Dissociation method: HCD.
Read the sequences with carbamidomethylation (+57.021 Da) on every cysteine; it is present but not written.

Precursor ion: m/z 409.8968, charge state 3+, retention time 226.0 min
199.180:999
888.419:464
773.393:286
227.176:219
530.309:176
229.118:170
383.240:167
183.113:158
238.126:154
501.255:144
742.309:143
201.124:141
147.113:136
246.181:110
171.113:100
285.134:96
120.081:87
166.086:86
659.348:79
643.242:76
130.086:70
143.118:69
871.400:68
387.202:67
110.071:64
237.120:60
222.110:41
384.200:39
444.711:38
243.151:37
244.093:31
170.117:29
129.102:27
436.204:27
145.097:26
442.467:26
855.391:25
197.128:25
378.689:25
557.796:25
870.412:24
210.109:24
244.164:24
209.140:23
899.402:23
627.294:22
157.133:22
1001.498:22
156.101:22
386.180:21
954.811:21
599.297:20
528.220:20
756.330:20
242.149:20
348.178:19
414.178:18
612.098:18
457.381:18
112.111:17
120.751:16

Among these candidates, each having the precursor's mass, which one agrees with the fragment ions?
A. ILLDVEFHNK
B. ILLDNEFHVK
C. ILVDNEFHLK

B. The b and y ions that match come to 9 for A, 13 for B and 5 for C.

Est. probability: 0.99
Fragment ions: y1 (147.113); y2 (246.181); y3 (383.240); y4 (530.309); y5 (659.348); y6 (773.393); y6^2 (387.202); y7 (888.419); y7^2 (444.711); y8 (1001.498); y8^2 (501.255); y9^2 (557.796); b2 (227.176); y1-H2O (129.102); y1-NH3 (130.086); y6-NH3^2 (378.689); y7-H2O (870.412); y7-NH3 (871.400); y7-NH3^2 (436.204); a2 (199.180); LD-CO internal (201.124); LD internal (229.118); NE internal (244.093); FH internal (285.134); FHV internal (384.200); EFH internal (414.178); NEFH internal (528.220); immonium H (110.071); immonium F (120.081)